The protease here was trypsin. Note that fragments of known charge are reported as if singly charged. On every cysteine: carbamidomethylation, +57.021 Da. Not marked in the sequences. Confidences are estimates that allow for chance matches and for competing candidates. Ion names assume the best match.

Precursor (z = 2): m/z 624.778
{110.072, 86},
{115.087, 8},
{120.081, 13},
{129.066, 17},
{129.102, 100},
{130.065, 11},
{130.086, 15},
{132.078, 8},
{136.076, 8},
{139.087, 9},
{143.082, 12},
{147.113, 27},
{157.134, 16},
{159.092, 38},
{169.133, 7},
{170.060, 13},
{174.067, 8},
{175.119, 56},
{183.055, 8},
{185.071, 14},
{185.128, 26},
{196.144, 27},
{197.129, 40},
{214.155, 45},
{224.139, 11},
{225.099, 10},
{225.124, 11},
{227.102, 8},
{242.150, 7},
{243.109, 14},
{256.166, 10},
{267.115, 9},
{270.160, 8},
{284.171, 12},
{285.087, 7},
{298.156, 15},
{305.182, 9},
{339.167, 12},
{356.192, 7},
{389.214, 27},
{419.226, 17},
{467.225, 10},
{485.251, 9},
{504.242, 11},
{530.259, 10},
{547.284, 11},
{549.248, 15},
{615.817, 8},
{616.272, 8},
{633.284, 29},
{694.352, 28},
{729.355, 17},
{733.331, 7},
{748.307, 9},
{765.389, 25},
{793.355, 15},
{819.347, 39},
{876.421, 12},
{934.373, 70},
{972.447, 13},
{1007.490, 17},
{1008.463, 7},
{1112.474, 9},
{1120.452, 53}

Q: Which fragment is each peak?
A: 175.12 (y1 +R), 389.21 (y3 +VD), 504.24 (y4 +D), 633.28 (y5 +E), 748.31 (y6 +D), 819.35 (y7 +A), 934.37 (y8 +D), 1120.45 (y9 +W), 616.27 (b5), 298.16 (b2-NH3), 159.09 (immonium W)

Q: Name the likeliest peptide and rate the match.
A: KWDADEDVDR (confidence 99%)

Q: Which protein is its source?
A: Glucose-induced degradation protein 4 homolog isoform X1 (LOC118263994, A0A2H1V964, Spodoptera frugiperda), residues 93 to 102; it is shared, with other genes numbering 1.

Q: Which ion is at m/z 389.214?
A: The ion y3 gives the peak at m/z 389.214; it corresponds to the last 3 residues (VDR), charge 1+.

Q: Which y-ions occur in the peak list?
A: y1, y3, y4, y5, y6, y7, y8 and y9.

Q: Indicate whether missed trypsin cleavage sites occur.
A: Missed cleavage count: 1; located after K1.